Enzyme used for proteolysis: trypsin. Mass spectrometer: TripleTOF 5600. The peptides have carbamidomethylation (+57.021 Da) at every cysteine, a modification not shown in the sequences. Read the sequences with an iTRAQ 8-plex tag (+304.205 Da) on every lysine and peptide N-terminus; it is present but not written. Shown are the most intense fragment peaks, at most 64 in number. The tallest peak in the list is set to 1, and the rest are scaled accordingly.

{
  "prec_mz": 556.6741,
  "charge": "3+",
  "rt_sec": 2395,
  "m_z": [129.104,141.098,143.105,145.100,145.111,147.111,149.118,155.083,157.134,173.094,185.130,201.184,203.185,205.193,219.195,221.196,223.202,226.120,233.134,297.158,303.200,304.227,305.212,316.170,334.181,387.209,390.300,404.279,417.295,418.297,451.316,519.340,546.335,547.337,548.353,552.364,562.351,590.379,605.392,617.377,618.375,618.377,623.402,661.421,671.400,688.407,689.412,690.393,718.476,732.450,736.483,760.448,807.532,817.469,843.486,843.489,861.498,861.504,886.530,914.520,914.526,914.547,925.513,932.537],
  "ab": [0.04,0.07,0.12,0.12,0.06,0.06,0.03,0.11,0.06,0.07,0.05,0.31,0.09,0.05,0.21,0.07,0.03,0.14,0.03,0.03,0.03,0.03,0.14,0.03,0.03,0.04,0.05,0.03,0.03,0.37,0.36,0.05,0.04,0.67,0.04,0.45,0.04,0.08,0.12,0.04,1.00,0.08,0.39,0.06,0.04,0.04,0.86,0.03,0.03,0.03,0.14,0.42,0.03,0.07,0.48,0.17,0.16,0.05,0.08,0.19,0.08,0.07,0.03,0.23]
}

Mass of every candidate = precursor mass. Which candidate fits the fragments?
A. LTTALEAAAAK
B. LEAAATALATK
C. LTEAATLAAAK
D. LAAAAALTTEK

Answer: B (LEAAATALATK).

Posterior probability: 0.99
Annotation: 157.13 (int(AL-CO)) | 185.13 (int(AL)) | 303.20 (y(3)-H2O^2+) | 305.21 (intact tag) | 390.30 (a(1)) | 418.30 (b(1)) | 451.32 (y(1)) | 519.34 (a(2)) | 547.34 (b(2)) | 552.36 (y(2)) | 590.38 (a(3)) | 605.39 (y(3)-H2O) | 618.38 (b(3)) | 623.40 (y(3)) | 661.42 (a(4)) | 671.40 (b(4)-H2O) | 689.41 (b(4)) | 718.48 (y(4)-H2O) | 732.45 (a(5)) | 736.48 (y(4)) | 760.45 (b(5)) | 807.53 (y(5)) | 843.49 (b(6)-H2O) | 861.50 (b(6)) | 914.53 (b(7)-H2O) | 932.54 (b(7))